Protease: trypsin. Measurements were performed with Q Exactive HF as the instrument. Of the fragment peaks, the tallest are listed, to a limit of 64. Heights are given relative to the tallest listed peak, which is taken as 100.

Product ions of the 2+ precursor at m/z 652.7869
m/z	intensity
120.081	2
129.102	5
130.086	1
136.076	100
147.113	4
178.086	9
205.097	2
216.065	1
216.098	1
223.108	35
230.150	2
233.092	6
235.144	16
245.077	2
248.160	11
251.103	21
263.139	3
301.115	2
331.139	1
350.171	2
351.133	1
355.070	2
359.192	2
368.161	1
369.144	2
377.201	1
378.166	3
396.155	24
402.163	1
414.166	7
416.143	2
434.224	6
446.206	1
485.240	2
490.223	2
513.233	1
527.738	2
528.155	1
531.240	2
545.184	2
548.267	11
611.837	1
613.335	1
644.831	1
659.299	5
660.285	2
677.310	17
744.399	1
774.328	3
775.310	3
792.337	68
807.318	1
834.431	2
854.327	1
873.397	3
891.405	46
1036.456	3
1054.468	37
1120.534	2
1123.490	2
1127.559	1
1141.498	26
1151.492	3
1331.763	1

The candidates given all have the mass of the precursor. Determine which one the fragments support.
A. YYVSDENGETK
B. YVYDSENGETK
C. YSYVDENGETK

Selected: C, YSYVDENGETK.

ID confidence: 99%
Peak annotations:
- y_1, 147.113
- y_2, 248.160
- y_3, 377.201
- y_4, 434.224
- y_5, 548.267
- y_6, 677.310
- y_7, 792.337
- y_8, 891.405
- y_8^2, 446.206
- y_9, 1054.468
- y_9^2, 527.738
- y_10, 1141.498
- b_2, 251.103
- b_3, 414.166
- b_4, 513.233
- y_1-H2O, 129.102
- y_1-NH3, 130.086
- y_2-H2O, 230.150
- y_3-H2O, 359.192
- y_5-NH3, 531.240
- y_6-H2O, 659.299
- y_6-NH3, 660.285
- y_7-H2O, 774.328
- y_7-NH3, 775.310
- y_8-H2O, 873.397
- y_9-H2O, 1036.456
- y_10-H2O, 1123.490
- b_2-H2O, 233.092
- b_3-H2O, 396.155
- b_7-NH3, 854.327
- a_2, 223.108
- a_4, 485.240
- int(YV-CO), 235.144
- int(DE), 245.077
- int(YV), 263.139
- int(ENG), 301.115
- int(SYV), 350.171
- int(YVD), 378.166
- int(NGET), 402.163
- int(DENG), 416.143
- Y immonium, 136.076